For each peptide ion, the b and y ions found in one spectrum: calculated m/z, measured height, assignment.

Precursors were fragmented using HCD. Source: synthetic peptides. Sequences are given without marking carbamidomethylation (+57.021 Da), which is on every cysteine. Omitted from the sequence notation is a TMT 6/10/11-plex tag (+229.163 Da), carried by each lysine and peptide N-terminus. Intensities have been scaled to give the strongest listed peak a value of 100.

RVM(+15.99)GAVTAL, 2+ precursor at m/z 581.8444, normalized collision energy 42
132.102 100 y1
203.139 88 y2
304.187 12 y3
345.202 18 b4^2
380.720 68 b5^2
386.271 26 b1
430.255 51 b6^2
480.779 38 b7^2
485.340 5 b2
516.297 8 b8^2
689.397 3 b4
760.434 20 b5
859.502 12 b6
960.550 6 b7

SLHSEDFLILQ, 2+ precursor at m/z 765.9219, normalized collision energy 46
147.076 18 y1
260.160 5 y2
317.202 15 b1
392.214 14 b5^2
430.286 49 b2
449.727 100 b6^2
523.261 4 b7^2
567.345 28 b3
654.377 5 b4
783.420 4 b5
898.447 32 b6
1045.515 4 b7

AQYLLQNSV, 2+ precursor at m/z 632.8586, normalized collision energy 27
118.086 2 y1
205.118 26 y2
301.207 2 b1
319.161 18 y3
429.266 8 b2
447.220 10 y4
560.304 4 y5
592.329 32 b3
705.413 100 b4
818.497 97 b5
946.556 65 b6
964.510 30 y8
1060.599 12 b7
1147.631 1 b8

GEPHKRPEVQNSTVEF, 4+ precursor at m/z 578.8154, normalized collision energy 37
166.086 100 y1
295.129 7 y2
416.234 21 b2
463.938 9 b8^3
496.961 10 b9^3
504.306 1 b5^2
539.647 34 b10^3
577.662 52 b11^3
582.356 4 b6^2
600.658 40 y13^3
606.672 60 b12^3
640.355 82 b13^3
673.378 25 b14^3
695.404 3 b8^2
716.392 22 b15^3
744.938 1 b9^2
808.967 3 b10^2
865.989 4 b11^2
900.484 4 y13^2
909.505 6 b12^2
960.029 12 b13^2
1009.563 1 b14^2

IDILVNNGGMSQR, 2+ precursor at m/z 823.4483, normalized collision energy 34
175.119 24 y1
303.178 4 y2
343.254 33 b1
390.210 4 y3
458.281 100 b2
521.250 1 y4
571.365 33 b3
578.271 3 y5
635.293 8 y6
684.449 36 b4
749.336 7 y7
783.518 24 b5
863.379 21 y8
897.561 9 b6
962.447 18 y9
1011.604 4 b7
1068.625 3 b8
1075.531 20 y10
1125.646 7 b9
1188.615 34 y11
1256.687 5 b10
1303.642 27 y12
1343.719 2 b11
1471.778 4 b12

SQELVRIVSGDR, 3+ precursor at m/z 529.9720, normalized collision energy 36
175.119 71 y1
434.199 19 y4
445.261 10 b2
471.782 19 b6^2
507.806 24 y9^2
528.324 5 b7^2
533.268 19 y5
574.303 38 b3
577.858 10 b8^2
621.374 5 b9^2
636.357 5 y11^2
646.352 24 y6
649.885 10 b10^2
687.387 33 b4
707.399 100 b11^2
786.456 14 b5

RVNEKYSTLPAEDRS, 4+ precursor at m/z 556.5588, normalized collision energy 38
262.151 27 y2
337.659 32 y6^2
364.716 3 b4^2
377.178 26 y3
386.271 4 b1
416.920 3 b6^3
445.931 18 b7^3
479.614 29 b8^3
506.221 16 y4
517.308 26 b9^3
542.284 12 y12^3
543.345 4 b5^2
549.659 4 b10^3
573.338 10 b11^3
577.258 37 y5
616.352 11 b12^3
624.877 3 b6^2
654.695 14 b13^3
668.393 15 b7^2
674.310 100 y6
718.917 28 b8^2
728.425 5 b4
775.459 13 b9^2
787.394 7 y7
888.442 6 y8
975.474 4 y9

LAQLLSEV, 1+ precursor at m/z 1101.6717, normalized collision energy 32
334.161 1 y3
343.254 36 b1
414.291 43 b2
542.350 100 b3
655.434 94 b4
768.518 66 b5
855.550 28 b6
984.593 24 b7

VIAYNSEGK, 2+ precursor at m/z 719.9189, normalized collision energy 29
329.239 100 b1
442.323 100 b2
513.360 50 b3
926.478 50 y6
997.515 100 y7
1110.599 100 y8

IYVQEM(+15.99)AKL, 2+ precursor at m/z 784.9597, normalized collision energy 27
343.254 100 b1
482.770 3 y6^2
489.360 16 y2
506.318 45 b2
560.397 13 y3
605.386 40 b3
613.836 4 y8^2
707.432 15 y4
719.412 73 b8^2
733.445 19 b4
836.475 12 y5
862.487 14 b5
964.534 14 y6
1009.523 3 b6
1063.602 10 y7
1080.560 4 b7
1226.665 23 y8

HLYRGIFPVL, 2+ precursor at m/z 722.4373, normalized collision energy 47
132.102 6 y1
231.170 28 y2
328.223 15 y3
367.229 100 b1
428.753 25 b5^2
475.292 4 y4
480.313 70 b2
485.295 9 b6^2
558.829 6 b7^2
607.356 5 b8^2
643.377 31 b3
799.478 5 b4
801.498 4 y7
856.499 6 b5
964.561 11 y8
969.583 4 b6
1077.646 6 y9

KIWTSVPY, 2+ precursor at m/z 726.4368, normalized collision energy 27
279.134 44 y2
378.202 2 y3
494.323 3 b4^2
537.839 19 b5^2
587.373 100 b6^2
635.900 2 b7^2
700.512 1 b2
1074.671 3 b5
1173.740 16 b6